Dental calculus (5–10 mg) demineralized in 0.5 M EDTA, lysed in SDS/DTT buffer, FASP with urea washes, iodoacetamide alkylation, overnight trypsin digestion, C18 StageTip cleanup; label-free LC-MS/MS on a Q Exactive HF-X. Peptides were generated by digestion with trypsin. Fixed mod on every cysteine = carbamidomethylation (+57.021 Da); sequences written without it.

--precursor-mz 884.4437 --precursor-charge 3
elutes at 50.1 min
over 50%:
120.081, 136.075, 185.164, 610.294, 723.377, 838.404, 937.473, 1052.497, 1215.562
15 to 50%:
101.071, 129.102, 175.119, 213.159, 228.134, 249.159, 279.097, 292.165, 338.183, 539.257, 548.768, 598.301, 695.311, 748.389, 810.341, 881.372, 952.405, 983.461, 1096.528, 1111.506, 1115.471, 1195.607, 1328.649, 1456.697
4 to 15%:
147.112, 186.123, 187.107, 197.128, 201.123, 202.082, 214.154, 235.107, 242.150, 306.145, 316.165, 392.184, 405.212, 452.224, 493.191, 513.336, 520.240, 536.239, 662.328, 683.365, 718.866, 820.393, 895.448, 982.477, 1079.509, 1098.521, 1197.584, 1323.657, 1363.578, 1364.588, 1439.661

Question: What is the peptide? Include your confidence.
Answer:
- LVYKEDFSNVQLYDVDIASNYR, highly likely

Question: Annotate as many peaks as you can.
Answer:
838.404 → y7
1215.562 → y10
1052.497 → y9
610.294 → y5
136.075 → Y immonium
185.164 → a2
723.377 → y6
120.081 → F immonium
937.473 → y8
539.257 → y4
213.159 → b2
1096.528 → b9
1328.649 → y11
175.119 → y1
101.071 → Q immonium
228.134 → int VQ
1195.607 → b10
279.097 → int YD
338.183 → y2
548.768 → b9^2
748.389 → b6
292.165 → int YK
598.301 → b10^2
1456.697 → y12
392.184 → int LYD
1323.657 → b11
1079.509 → b9-NH3
982.477 → b8
452.224 → y3
242.150 → int QL
895.448 → b7
820.393 → y7-H2O
493.191 → int YDVD
214.154 → int QL-CO
405.212 → int QLY
202.082 → int SN
520.240 → int KEDF
235.107 → int FS
662.328 → b11^2
718.866 → b12^2

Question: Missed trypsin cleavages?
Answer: 1 skipped, after K4.